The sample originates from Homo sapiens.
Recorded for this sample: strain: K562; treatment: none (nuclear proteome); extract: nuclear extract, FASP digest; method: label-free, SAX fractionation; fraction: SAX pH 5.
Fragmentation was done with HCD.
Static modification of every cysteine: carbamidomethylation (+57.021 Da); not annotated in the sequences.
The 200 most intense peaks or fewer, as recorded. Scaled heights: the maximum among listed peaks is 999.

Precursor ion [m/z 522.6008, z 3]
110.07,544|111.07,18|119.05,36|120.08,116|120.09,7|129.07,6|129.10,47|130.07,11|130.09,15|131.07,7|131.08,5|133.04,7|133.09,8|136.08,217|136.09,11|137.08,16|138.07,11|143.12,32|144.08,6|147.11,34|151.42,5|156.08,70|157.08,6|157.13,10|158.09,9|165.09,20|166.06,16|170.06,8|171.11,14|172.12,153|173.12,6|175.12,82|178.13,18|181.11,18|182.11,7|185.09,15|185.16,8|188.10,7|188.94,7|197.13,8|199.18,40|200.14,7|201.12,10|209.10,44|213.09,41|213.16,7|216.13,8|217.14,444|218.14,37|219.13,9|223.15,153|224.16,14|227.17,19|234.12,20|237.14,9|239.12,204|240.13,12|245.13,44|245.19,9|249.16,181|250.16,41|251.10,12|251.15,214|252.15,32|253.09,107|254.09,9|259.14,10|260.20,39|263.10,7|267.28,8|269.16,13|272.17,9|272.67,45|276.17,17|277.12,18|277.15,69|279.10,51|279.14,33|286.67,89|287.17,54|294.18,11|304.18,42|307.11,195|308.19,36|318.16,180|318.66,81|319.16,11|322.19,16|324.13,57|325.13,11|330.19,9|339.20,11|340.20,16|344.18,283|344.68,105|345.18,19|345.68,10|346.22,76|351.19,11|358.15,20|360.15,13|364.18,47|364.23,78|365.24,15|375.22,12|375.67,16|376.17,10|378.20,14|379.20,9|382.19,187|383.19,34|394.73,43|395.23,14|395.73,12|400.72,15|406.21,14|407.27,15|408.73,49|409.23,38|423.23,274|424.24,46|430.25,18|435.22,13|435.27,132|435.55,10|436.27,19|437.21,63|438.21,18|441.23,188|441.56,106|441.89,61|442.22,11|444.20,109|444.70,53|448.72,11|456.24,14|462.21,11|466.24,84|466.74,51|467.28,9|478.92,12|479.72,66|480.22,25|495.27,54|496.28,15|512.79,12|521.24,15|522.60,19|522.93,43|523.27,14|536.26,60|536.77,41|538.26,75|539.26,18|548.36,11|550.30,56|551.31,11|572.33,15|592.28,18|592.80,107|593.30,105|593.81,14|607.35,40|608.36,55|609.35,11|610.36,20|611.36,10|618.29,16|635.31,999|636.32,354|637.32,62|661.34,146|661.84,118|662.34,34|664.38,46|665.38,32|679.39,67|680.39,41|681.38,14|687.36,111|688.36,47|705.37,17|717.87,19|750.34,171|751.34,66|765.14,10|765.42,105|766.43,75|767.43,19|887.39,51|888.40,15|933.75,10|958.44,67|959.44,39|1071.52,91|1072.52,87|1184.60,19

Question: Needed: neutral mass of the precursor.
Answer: Result 1564.781 Da; calc: (m/z − 1.00728) × 3.

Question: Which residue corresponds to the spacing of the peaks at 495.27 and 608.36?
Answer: The spacing of 113.09 matches leucine or isoleucine (L/I), whose residue mass is 113.08.

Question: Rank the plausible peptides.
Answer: MIHLLAHDPDFTR
Conf.: 99%
Could also be: nothing close

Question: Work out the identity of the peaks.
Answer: y5 (635.31), H immonium (110.07), a2 (217.14), y5+i (636.32), y3 (423.23), int. IH (251.15), y11(3+) (441.23), b3 (382.19), y5(2+) (318.16), y6 (750.34), int. IH-CO (223.15), y11(2+) (661.34), int. HLLA (435.27), y11(2+)+i (661.84), F immonium (120.08), y7(2+) (444.20), int. HD (253.09), y10(2+) (592.80), y11(3+)+i (441.56), y10(2+)+i (593.30), y9 (1071.52), y9+i (1072.52), b8(2+) (466.24), y1 (175.12), y5(2+)+i (318.66), int. IHL (364.23), y4 (538.26), b6 (679.39), y8 (958.44), y6+i (751.34), y8(2+) (479.72), int. LAHD (437.21), y5+2i (637.32), y11(3+)+2i (441.89), y9(2+) (536.26), int. AHD (324.13), b5 (608.36), b4 (495.27), y7(2+)+i (444.70), b8(2+)+i (466.74), y7 (887.39), b7(2+) (408.73), b3-H2O (364.18), y3+i (424.24), int. AH (209.10), b2 (245.13), int. DP (213.09), y9(2+)+i (536.77), int. LL-CO (199.18), y8+i (959.44), b7(2+)+i (409.23), a2+i (218.14), y11(2+)+2i (662.34), b3+i (383.19), int. IH+i (252.15), int. HLLA+i (436.27), int. LL (227.17), y10 (1184.60), y12(2+) (717.87), precursor(3+) (522.60), int. AH-CO (181.11), int. LAHD+i (438.21), y4+i (539.26), H immonium+i (111.07), y2 (276.17), int. LAH (322.19), b6(2+) (340.20), y6(2+) (375.67), y5-NH3 (618.29), int. IHL+i (365.24), int. DP-CO (185.09), b4+i (496.28), y7+i (888.40), int. IH-CO+i (224.16), y10(2+)+2i (593.81), int. PDF (360.15), y12(3+) (478.92), int. AHD+i (325.13), y5(2+)+2i (319.16), y11(3+)+3i (442.22), y6(2+)+i (376.17), y2-NH3 (259.14), a4 (467.28), y1-NH3 (158.09), int. HD+i (254.09), int. DF (263.10)
Probable second peptide in the scan: LYTGPGLAIH (2+, m/z 521.29): y1 (156.08), y2 (269.16), b2 (277.15), b3 (378.20), b4 (435.22), y6 (607.35), y7 (664.38), y8 (765.42)